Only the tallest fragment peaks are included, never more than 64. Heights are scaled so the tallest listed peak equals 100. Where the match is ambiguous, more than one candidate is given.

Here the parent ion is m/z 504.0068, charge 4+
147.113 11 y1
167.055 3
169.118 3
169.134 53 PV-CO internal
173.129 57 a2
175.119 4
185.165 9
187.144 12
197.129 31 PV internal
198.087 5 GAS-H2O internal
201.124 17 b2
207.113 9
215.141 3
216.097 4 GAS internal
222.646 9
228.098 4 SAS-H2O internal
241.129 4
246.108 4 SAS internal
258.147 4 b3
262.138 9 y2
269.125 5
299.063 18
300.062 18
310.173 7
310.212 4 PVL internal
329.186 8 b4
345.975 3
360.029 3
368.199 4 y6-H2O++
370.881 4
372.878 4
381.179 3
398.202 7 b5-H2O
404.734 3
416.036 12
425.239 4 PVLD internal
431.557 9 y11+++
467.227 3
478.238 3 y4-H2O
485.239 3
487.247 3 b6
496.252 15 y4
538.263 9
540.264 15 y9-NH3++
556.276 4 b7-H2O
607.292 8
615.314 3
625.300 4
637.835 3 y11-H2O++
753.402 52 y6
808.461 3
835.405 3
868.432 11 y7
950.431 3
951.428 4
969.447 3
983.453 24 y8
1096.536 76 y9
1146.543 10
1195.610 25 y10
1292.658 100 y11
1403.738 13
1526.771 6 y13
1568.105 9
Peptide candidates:
  SLGASASFPVLDDTRPHDK 99%
Elemental formula: C87H137N25O30; Precursor error: +0.9 ppm; Share of listed intensity explained: 73%; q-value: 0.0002; Measured neutral mass: 2011.998 Da; Specificity: one end was not made by the enzyme; Order not shown by the fragments: S1-L2, S5-A6, S7-F8, T14-R15, P16-H17

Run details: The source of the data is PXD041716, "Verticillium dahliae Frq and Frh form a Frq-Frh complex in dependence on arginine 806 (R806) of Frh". The analysed material came from Verticillium dahliae JR2. The sample: strain: JR2; material: mycelium; medium: simulated xylem medium; time: 2 days; extract: GFP pull-down eluate. Cleavage enzyme: trypsin. Note that the instrument was Q Exactive HF. Where isotope peaks gave a fragment's charge, it was converted to its singly charged m/z.